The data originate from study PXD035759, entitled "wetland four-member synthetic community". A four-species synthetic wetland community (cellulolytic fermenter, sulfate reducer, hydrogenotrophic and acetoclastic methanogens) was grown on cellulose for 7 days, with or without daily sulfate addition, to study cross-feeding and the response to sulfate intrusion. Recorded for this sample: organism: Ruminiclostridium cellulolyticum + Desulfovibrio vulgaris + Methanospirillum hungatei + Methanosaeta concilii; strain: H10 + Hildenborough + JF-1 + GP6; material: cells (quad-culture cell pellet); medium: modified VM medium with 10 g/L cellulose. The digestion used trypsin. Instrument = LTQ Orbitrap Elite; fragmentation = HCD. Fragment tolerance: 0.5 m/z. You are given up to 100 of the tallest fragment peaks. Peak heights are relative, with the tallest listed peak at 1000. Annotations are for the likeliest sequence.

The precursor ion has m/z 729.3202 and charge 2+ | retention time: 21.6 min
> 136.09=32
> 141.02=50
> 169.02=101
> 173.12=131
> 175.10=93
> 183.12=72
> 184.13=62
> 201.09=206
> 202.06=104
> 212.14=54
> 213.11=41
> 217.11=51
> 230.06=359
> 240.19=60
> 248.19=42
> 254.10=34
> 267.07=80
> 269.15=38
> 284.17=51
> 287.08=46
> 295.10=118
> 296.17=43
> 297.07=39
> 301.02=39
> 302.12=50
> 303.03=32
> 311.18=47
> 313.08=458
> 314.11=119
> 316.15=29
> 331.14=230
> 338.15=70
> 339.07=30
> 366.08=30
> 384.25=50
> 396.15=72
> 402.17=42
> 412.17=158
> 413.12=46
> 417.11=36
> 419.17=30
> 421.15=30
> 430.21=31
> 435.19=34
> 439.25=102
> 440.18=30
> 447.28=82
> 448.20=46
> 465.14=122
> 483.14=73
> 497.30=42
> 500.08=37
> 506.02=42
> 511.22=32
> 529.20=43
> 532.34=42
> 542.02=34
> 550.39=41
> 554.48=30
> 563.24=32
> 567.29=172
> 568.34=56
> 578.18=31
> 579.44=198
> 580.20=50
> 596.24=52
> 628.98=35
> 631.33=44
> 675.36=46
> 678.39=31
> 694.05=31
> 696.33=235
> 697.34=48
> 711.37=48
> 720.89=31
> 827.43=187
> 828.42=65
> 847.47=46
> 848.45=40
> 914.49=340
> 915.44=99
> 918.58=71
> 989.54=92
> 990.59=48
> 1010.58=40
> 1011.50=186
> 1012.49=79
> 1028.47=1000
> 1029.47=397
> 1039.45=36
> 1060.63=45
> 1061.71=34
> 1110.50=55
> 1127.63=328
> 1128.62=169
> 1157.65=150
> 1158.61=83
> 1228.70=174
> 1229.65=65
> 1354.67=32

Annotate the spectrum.
mz,ion
175.10,y1
338.15,y2
439.25,y3
567.29,y4
696.33,y5
827.43,y6
914.49,y7
1028.47,y8
1127.63,y9
1228.70,y10
230.06,b2
331.14,b3
430.21,b4
631.33,b6
678.39,y5-H2O
1011.50,y8-NH3
1110.50,y9-NH3
212.14,b2-H2O
313.08,b3-H2O
412.17,b4-H2O
402.17,a4
136.09,Y immonium
440.18,y3+i
568.34,y4+i
697.34,y5+i
828.42,y6+i
915.44,y7+i
1012.49,y8-NH3+i
1029.47,y8+i
1128.62,y9+i
1229.65,y10+i

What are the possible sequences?
NDTVNSMEQTYR
Confidence: 0.99

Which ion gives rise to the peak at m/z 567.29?
You are looking at y4 at m/z 567.29, which corresponds to the last 4 residues (QTYR), charge 1+.

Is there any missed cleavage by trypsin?
There are none.

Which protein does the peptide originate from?
Glycoside hydrolase family 18 (Ccel_1550, B8I276, Ruminiclostridium cellulolyticum), residues 26 to 37.